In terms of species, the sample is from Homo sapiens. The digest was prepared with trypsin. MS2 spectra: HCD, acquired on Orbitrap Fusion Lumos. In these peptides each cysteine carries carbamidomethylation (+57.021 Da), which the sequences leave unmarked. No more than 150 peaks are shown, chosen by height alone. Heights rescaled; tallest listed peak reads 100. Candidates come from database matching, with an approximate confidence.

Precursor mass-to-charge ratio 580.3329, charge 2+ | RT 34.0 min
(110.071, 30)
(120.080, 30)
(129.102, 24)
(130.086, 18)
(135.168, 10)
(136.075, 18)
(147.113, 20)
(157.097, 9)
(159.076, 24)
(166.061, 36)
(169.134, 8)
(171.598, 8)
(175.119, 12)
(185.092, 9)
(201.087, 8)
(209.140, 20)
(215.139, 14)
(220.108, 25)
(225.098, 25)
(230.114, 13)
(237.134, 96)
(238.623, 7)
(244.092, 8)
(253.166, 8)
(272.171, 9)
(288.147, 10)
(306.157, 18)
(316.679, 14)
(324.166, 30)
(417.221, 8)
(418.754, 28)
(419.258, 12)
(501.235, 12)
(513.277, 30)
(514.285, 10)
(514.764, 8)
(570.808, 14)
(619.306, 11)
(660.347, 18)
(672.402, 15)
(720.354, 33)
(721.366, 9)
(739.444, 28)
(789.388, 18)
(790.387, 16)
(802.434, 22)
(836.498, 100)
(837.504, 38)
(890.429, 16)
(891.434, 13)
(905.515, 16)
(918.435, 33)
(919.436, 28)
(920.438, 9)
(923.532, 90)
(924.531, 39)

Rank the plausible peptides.
VHSPPASLVPR (prob. 0.99)

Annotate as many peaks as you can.
110.071 imm(H), 157.097 int SP-CO, 159.076 int AS, 175.119 y1, 185.092 int SP, 209.140 a2, 225.098 int HS, 237.134 b2, 272.171 y2, 306.157 b3-H2O, 324.166 b3, 418.754 y8(2+), 419.258 y8(2+)+i, 739.444 y7, 836.498 y8, 837.504 y8+i, 905.515 y9-H2O, 923.532 y9, 924.531 y9+i

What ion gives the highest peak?
m/z 836.498, ion y8, the last 8 residues (PPASLVPR), charge 1+.

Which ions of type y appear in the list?
y1, y2, y7, y8 and y9.

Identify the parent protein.
Mini-chromosome maintenance complex-binding protein (MCMBP, Q9BTE3), residues 296 to 306.

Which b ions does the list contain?
b2 and b3.